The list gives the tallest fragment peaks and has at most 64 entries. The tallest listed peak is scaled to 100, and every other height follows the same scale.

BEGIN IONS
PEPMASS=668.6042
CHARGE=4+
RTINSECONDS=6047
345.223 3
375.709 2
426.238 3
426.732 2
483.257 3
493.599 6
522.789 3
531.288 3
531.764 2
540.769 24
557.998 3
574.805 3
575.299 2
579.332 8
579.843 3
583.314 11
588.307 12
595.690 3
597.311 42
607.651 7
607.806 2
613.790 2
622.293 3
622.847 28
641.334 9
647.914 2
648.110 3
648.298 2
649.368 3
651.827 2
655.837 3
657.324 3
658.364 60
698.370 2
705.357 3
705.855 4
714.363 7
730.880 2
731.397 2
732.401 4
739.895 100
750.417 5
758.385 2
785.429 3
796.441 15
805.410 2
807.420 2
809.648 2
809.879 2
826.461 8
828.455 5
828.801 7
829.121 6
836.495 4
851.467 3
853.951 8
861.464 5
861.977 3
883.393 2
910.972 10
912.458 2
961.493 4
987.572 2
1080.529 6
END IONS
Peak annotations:
375.709: b_7 2+
426.238: b_8 2+
483.257: b_9 2+
493.599: y_13 3+
522.789: y_9 2+
531.288: y_14 3+
531.764: b_10-H2O 2+
540.769: b_10 2+
579.332: y_10 2+
588.307: b_11-H2O 2+
597.311: b_11 2+
607.651: y_16 3+
622.847: y_11 2+
641.334: y_17 3+
649.368: y_12-H2O 2+
658.364: y_12 2+
705.357: b_13-H2O 2+
705.855: b_13-NH3 2+
714.363: b_13 2+
732.401: b_7-H2O
739.895: y_13 2+
750.417: b_7
796.441: y_14 2+
805.410: b_15-H2O 2+
851.467: b_8
853.951: y_15 2+
910.972: y_16 2+
961.493: y_17 2+
1080.529: b_10
Assignment: LIHAESVTNDLYASLDLAVDKLDR - fairly high, 90%
PTMs: none
Elemental formula: C117H191N31O40
Precursor neutral mass: 2670.388 Da

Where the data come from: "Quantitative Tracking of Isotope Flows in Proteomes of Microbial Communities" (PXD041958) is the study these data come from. Recorded for this sample: organism: acid mine drainage microbial community; material: biofilm; time: time point 0; setting: laboratory bioreactor, 40 °C, aerobic. Digestion of the proteins employed trypsin. Mass spectrometer: LTQ Orbitrap Velos. Fragmentation method: CID.